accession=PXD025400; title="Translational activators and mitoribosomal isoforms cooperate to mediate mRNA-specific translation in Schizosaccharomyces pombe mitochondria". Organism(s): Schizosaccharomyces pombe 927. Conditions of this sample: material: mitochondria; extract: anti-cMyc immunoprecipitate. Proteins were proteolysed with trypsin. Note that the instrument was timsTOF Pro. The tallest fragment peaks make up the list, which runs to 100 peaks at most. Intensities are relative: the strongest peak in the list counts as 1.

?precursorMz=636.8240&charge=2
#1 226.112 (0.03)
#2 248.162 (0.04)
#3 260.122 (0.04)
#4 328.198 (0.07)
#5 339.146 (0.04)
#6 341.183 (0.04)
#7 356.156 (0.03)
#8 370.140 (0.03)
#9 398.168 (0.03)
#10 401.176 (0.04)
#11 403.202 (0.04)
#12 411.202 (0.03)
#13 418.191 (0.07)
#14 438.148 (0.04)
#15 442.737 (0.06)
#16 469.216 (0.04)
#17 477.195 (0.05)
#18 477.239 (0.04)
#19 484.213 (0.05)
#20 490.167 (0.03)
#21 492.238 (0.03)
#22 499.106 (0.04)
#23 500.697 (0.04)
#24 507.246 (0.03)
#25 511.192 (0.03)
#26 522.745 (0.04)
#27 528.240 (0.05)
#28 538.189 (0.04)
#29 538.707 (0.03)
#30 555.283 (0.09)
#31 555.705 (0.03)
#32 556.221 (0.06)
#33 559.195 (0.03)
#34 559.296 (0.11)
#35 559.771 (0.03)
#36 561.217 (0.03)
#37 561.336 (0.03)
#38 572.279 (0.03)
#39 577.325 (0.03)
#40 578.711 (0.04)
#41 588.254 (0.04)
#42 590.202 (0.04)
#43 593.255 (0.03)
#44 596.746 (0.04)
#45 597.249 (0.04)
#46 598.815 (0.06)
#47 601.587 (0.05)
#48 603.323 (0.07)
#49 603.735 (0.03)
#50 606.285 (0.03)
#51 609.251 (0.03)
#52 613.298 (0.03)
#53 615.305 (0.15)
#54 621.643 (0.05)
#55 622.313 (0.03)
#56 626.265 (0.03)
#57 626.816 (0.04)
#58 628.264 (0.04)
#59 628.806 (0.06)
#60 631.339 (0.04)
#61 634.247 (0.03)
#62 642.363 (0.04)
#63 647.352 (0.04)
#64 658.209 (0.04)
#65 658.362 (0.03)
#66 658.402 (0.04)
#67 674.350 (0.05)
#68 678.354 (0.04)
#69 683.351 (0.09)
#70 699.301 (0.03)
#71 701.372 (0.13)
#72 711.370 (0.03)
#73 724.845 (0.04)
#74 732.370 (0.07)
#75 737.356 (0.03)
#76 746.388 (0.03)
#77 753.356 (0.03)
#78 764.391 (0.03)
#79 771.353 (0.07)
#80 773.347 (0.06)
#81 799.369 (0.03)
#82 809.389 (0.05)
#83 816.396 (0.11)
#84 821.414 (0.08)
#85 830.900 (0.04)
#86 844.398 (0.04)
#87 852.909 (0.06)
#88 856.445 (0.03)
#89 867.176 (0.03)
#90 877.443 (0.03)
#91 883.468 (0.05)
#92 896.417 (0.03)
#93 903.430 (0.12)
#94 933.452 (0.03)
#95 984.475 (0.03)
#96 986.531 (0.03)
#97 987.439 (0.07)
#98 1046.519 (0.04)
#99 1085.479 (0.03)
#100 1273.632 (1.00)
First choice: LNAASDAAGVNGGR
Estimated confidence: probable
Alternative assignments: n/a
Elemental formula: C50H85N19O20
Theoretical neutral mass: 1271.6218 Da
Precursor mass error: +9.1 ppm
Share of listed intensity explained: 12%
Source protein: Actin cytoskeleton-regulatory complex protein sla1 (sla1, O13736)
Position in protein: 468-481
Taxon: Schizosaccharomyces pombe
Neutral mass: 1271.633 Da
Fragment annotation:
| m/z | ion |
|---|---|
| 403.202 | y4 |
| 559.296 | y6 |
| 613.298 | y7-NH3 |
| 701.372 | y8 |
| 753.356 | b9-H2O |
| 799.369 | y9-NH3 |
| 816.396 | y9 |
| 903.430 | y10 |
| 984.475 | b11 |